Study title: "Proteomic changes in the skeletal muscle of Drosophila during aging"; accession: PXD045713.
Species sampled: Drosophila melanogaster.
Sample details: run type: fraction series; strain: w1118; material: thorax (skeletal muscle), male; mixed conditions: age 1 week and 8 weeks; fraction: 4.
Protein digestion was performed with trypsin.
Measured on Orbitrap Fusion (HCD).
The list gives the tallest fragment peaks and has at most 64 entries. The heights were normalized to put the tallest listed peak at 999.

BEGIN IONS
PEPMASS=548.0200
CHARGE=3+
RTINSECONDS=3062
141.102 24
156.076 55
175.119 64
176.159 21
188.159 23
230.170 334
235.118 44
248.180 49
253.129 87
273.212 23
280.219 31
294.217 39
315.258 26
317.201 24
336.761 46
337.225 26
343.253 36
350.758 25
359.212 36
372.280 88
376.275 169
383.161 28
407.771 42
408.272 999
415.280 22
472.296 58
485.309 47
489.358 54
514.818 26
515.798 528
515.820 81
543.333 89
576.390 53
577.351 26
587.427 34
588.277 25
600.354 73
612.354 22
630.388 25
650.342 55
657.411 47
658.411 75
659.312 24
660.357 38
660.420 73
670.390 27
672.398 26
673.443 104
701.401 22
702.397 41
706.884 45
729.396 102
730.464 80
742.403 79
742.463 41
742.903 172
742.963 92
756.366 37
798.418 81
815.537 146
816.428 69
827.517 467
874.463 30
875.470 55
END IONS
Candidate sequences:
* [TMT6plex]-K[TMT6plex]LDPGPSLK[TMT6plex] - very high
Mods: a TMT 6/10/11-plex tag on the N-terminus, a TMT 6/10/11-plex tag on K1 and a TMT 6/10/11-plex tag on K9
Elemental formula: C67[13C]12H135N14[15N]3O19
Bonds covered: 8 of 8
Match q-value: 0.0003
Ions assigned: 230.170 cleaved tag; 294.217 b1^2; 337.225 y4^2; 350.758 b2^2; 376.275 y1; 408.272 b3^2; 485.309 b5^2; 489.358 y2; 576.390 y3; 577.351 b7^2; 587.427 b1; 673.443 y4; 730.464 y5; 815.537 b3; 827.517 y6